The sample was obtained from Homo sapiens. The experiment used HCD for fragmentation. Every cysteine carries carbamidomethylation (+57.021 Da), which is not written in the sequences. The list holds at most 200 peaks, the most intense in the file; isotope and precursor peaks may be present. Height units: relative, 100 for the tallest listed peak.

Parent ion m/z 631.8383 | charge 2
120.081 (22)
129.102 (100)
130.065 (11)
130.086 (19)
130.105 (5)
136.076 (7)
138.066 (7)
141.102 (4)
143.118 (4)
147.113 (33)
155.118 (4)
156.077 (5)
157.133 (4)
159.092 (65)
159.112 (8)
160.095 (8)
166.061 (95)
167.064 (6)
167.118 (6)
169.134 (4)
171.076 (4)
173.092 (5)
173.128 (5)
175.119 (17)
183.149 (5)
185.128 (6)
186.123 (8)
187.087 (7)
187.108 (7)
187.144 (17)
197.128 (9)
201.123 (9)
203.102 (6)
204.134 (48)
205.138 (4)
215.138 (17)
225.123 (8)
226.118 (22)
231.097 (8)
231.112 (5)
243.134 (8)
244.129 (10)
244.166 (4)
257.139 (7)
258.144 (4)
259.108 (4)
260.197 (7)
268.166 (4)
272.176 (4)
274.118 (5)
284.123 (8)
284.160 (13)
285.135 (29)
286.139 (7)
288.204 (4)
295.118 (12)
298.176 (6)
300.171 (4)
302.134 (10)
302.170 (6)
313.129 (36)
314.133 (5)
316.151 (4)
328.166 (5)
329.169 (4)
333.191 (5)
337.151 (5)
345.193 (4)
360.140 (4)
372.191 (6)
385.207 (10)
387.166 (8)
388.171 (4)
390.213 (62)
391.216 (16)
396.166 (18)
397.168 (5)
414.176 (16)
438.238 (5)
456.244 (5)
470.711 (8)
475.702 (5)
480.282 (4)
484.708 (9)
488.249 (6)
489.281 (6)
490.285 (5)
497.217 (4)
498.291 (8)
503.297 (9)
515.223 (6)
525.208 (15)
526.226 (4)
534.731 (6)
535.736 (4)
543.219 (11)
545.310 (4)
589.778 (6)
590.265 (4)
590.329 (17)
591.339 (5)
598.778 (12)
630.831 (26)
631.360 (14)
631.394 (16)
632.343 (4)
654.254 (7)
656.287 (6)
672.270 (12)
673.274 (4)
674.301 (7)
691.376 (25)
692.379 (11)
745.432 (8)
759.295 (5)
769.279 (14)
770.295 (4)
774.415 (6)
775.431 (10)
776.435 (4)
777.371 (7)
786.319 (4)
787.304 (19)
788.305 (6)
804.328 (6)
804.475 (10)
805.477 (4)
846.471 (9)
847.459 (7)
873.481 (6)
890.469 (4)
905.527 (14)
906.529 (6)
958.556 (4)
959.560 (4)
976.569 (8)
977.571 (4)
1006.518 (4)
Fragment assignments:
y1	147.113
y2	204.134
y3	390.213
y4	503.297
y5	590.329
y6	691.376
y1-H2O	129.102
y1-NH3	130.086
y2-H2O	186.123
y2-NH3	187.108
int ITS-H2O	284.160
int ITS	302.170
int TSLW	488.249
W immonium	159.092
y1-H2O iso1	130.105
W immonium iso1	160.095
y2 iso1	205.138
y3 iso1	391.216
y6 iso1	692.379
Proposed peptide: (carb)-DKATITSLWGK - 99%
Modified residues: carbamylation on the N-terminus
Molecular formula: C56H91N15O18
Calculated monoisotopic mass: 1261.6667 Da
Observed mass: 1261.662 Da